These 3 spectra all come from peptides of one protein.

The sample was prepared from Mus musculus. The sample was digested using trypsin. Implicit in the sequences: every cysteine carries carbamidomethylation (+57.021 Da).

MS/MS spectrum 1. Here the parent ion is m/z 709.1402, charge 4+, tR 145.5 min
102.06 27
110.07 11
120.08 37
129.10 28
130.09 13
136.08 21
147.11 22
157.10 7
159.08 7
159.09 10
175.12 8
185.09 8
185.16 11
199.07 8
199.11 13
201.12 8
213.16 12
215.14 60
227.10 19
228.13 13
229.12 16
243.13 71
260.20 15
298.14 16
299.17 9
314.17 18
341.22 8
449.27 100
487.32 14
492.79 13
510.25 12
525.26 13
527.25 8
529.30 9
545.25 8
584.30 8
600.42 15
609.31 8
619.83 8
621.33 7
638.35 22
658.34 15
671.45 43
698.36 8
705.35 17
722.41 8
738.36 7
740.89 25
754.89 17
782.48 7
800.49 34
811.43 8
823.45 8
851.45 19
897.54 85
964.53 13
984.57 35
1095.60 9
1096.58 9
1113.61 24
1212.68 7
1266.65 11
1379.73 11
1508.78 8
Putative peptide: LEASSGILEVLHCVLVESPEALNIIK
Probability: 0.99
Explained peaks:
102.06 27 immonium E
110.07 11 immonium H
120.08 37 ?
129.10 28 y1-H2O
130.09 13 y1-NH3
136.08 21 ?
147.11 22 y1
157.10 7 int SP-CO
159.08 7 int AS
159.09 10 ?
175.12 8 ?
185.09 8 int SP
185.16 11 int VL-CO
199.07 8 ?
199.11 13 int PE-CO
201.12 8 int EV-CO
213.16 12 int VL
215.14 60 a2
227.10 19 int PE
228.13 13 int LN
229.12 16 int EV
243.13 71 b2
260.20 15 y2
298.14 16 int PEA
299.17 9 int ALN
314.17 18 b3
341.22 8 int LNI
449.27 100 y8^2
487.32 14 y4
492.79 13 y9^2
510.25 12 int VLHC
525.26 13 int PEALN
527.25 8 b6-H2O
529.30 9 ?
545.25 8 b6
584.30 8 ?
600.42 15 ?
609.31 8 ?
619.83 8 ?
621.33 7 ?
638.35 22 int PEALNI
658.34 15 b7
671.45 43 y6
698.36 8 ?
705.35 17 b13^2
722.41 8 ?
738.36 7 ?
740.89 25 ?
754.89 17 b14^2
782.48 7 y7-H2O
800.49 34 y7
811.43 8 b15^2
823.45 8 ?
851.45 19 ?
897.54 85 y8
964.53 13 ?
984.57 35 y9
1095.60 9 y10-H2O
1096.58 9 y10-NH3
1113.61 24 y10
1212.68 7 y11
1266.65 11 ?
1379.73 11 ?
1508.78 8 b14

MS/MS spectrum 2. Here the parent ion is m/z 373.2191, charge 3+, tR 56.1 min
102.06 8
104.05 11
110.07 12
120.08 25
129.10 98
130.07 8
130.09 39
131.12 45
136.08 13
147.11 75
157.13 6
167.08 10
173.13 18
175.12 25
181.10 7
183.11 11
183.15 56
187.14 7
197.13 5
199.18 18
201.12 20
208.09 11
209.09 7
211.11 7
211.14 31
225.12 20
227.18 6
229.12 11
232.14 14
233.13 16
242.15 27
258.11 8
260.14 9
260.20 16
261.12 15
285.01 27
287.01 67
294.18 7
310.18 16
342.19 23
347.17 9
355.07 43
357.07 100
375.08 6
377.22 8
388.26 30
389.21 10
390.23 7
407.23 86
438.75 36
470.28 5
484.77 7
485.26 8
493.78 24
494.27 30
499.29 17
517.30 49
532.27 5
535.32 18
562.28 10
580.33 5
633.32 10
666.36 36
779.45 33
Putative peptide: IQPLMKPYK
Probability: 0.99
Explained peaks:
102.06 8 ?
104.05 11 immonium M
110.07 12 ?
120.08 25 ?
129.10 98 y1-H2O
130.07 8 ?
130.09 39 y1-NH3
131.12 45 ?
136.08 13 immonium Y
147.11 75 y1
157.13 6 ?
167.08 10 ?
173.13 18 ?
175.12 25 ?
181.10 7 ?
183.11 11 ?
183.15 56 ?
187.14 7 ?
197.13 5 ?
199.18 18 ?
201.12 20 ?
208.09 11 ?
209.09 7 ?
211.11 7 ?
211.14 31 ?
225.12 20 b2-NH3
227.18 6 ?
229.12 11 ?
232.14 14 ?
233.13 16 ?
242.15 27 b2
258.11 8 ?
260.14 9 ?
260.20 16 ?
261.12 15 ?
285.01 27 ?
287.01 67 ?
294.18 7 ?
310.18 16 y2
342.19 23 ?
347.17 9 ?
355.07 43 ?
357.07 100 ?
375.08 6 ?
377.22 8 ?
388.26 30 ?
389.21 10 ?
390.23 7 y6^2
407.23 86 y3
438.75 36 y7^2
470.28 5 int PLMK
484.77 7 ?
485.26 8 ?
493.78 24 ?
494.27 30 y8-NH3^2
499.29 17 ?
517.30 49 ?
532.27 5 ?
535.32 18 y4
562.28 10 ?
580.33 5 ?
633.32 10 ?
666.36 36 y5
779.45 33 y6

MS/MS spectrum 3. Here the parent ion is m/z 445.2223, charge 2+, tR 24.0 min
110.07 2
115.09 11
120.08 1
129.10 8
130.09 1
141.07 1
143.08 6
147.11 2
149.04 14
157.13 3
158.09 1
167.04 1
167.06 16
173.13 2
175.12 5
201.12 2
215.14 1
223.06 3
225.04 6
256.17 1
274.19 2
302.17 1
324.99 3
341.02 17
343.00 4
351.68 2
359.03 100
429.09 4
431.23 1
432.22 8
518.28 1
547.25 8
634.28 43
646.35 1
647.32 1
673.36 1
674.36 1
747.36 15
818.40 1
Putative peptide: AAISDQER
Probability: 0.99
Explained peaks:
110.07 2 ?
115.09 11 a2
120.08 1 ?
129.10 8 ?
130.09 1 ?
141.07 1 ?
143.08 6 b2
147.11 2 ?
149.04 14 ?
157.13 3 ?
158.09 1 y1-NH3
167.04 1 ?
167.06 16 ?
173.13 2 ?
175.12 5 y1
201.12 2 ?
215.14 1 ?
223.06 3 ?
225.04 6 ?
256.17 1 b3
274.19 2 ?
302.17 1 ?
324.99 3 ?
341.02 17 ?
343.00 4 ?
351.68 2 ?
359.03 100 ?
429.09 4 ?
431.23 1 ?
432.22 8 y3
518.28 1 ?
547.25 8 y4
634.28 43 y5
646.35 1 ?
647.32 1 ?
673.36 1 ?
674.36 1 ?
747.36 15 y6
818.40 1 y7

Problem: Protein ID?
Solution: Ryanodine receptor 2 (Ryr2, E9Q401).